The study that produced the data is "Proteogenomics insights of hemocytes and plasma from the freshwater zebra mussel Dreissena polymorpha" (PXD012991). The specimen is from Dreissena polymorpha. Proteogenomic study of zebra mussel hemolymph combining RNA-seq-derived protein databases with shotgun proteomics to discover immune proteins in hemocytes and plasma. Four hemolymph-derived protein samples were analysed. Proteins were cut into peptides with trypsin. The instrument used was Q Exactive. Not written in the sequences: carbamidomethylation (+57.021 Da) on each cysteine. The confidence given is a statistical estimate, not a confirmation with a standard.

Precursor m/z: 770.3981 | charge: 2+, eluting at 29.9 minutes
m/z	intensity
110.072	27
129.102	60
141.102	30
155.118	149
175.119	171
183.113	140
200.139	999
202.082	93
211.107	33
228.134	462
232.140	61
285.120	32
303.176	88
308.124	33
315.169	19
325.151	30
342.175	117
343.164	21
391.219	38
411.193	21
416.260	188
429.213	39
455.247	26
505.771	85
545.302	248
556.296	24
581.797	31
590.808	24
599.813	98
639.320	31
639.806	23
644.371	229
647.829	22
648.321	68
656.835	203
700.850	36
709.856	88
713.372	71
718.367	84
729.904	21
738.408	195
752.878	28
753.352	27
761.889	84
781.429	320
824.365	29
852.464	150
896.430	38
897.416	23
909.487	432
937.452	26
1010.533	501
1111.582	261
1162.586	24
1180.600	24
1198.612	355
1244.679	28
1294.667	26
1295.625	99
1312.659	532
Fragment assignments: 175.119: y1, 303.176: y2, 416.260: y3, 545.302: y4, 644.371: y5, 781.429: y6, 852.464: y7, 909.487: y8, 455.247: y8++, 1010.533: y9, 505.771: y9++, 1111.582: y10, 556.296: y10++, 1198.612: y11, 599.813: y11++, 1312.659: y12, 656.835: y12++, 713.372: y13++, 228.134: b2, 342.175: b3, 429.213: b4, 896.430: b9, 1180.600: y11-H2O, 590.808: y11-H2O++, 1295.625: y12-NH3, 647.829: y12-H2O++, 648.321: y12-NH3++, 211.107: b2-NH3, 325.151: b3-NH3, 411.193: b4-H2O, 200.139: a2, 761.889: precursor-NH3++, 202.082: int. NS, 110.072: Imm-H
Candidate peptides: {"NINSTTGAHVELQR": 0.99}
Modified residues: none
Precursor error: +1.0 ppm
Bonds covered: 13 of 13
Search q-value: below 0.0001
Taxon: Dreissena polymorpha
Neutral mass: 1538.782 Da
Order not shown by the fragments: none